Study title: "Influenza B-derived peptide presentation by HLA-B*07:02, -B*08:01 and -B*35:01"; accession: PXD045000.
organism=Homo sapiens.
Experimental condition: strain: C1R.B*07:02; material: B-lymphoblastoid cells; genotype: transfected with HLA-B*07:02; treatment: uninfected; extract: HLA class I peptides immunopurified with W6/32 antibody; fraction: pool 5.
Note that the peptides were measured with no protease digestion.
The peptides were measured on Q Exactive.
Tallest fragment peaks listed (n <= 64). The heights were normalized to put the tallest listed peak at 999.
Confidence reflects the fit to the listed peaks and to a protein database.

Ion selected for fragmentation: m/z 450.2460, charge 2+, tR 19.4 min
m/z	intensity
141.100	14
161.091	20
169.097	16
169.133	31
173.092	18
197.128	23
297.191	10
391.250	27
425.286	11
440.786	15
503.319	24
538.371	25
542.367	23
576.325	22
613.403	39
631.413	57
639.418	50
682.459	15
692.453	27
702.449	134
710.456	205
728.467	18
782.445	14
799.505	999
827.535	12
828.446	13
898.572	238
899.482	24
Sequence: APRPPGPHA
How sure: fairly high
Other possibilities: n/a
Mods: none
Elemental formula: C40H62N14O10
Bond coverage: 3 of 8
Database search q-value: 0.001
Measured neutral mass: 898.477 Da
Order taken from the database: R3-G6, P7-A9
Fragment ions:
141.100	14	a2
161.091	20	?
169.097	16	b2
169.133	31	?
173.092	18	?
197.128	23	?
297.191	10	?
391.250	27	?
425.286	11	?
440.786	15	?
503.319	24	?
538.371	25	?
542.367	23	?
576.325	22	b6
613.403	39	?
631.413	57	?
639.418	50	?
682.459	15	?
692.453	27	?
702.449	134	?
710.456	205	?
728.467	18	?
782.445	14	?
799.505	999	?
827.535	12	?
828.446	13	y8
898.572	238	?
899.482	24	precursor
Another precursor seems to contribute: VPAKKITAA/2 at m/z 449.79, with y2 161.091, b2 197.128, y5 503.319, y6 631.413, y7 702.449, y8 799.505